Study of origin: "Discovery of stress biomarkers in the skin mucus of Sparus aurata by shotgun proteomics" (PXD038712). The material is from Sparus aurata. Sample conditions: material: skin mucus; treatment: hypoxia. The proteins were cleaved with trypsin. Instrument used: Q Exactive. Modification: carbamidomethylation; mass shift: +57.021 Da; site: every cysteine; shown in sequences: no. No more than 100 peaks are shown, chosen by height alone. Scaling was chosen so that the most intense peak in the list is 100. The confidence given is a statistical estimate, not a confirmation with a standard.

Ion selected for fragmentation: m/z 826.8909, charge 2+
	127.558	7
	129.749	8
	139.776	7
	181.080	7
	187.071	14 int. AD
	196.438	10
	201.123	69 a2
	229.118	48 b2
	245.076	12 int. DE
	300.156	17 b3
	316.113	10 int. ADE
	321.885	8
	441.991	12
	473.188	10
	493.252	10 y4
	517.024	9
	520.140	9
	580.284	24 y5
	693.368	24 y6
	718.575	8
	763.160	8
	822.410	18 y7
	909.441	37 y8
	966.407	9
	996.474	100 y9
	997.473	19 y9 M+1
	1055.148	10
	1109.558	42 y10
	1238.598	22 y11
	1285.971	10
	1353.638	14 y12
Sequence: DLADELSSELSGNFR
Assignment confidence: secure
Runners-up: n/a
Mods: none | Elemental formula: C69H109N19O28 | Theoretical neutral mass: 1651.7689 Da | Taxon: Sparus aurata | Observed mass: 1651.767 Da | Residues the ladder does not order: D1-L2, G12-R15